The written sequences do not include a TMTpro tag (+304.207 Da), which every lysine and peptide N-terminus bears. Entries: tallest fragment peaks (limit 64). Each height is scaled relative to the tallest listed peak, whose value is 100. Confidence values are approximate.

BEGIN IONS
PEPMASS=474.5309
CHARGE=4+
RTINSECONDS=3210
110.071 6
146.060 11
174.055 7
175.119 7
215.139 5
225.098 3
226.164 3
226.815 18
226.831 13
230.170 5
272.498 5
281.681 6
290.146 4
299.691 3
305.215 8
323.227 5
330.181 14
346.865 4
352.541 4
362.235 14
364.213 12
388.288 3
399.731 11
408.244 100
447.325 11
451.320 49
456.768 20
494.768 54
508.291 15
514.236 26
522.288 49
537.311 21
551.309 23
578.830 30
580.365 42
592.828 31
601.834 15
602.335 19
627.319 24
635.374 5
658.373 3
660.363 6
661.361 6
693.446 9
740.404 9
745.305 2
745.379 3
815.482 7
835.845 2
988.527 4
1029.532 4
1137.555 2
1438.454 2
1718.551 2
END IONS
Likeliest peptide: RHEAW[Trp->Kynurenin]ITLEK - strong
PTMs: oxidation to kynurenine on W5; Monoisotopic mass: 1894.0922 Da; Order taken from the database: R1-H2
Ion assignments:
mz,ion
494.77,b5^2
451.32,y1
580.37,y2
592.83,b7-18^2
551.31,b6^2
602.34,b7^2+i
601.83,b7^2
330.18,b5^3
364.21,b3^2
399.73,b4^2
693.45,y3
305.22,cleaved tag
281.68,y2-18^2
110.07,immonium H
988.53,b5
226.16,y1^2
299.69,b2^2
658.37,b8^2

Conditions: The sample was digested using trypsin. Data were collected on Orbitrap Fusion Lumos.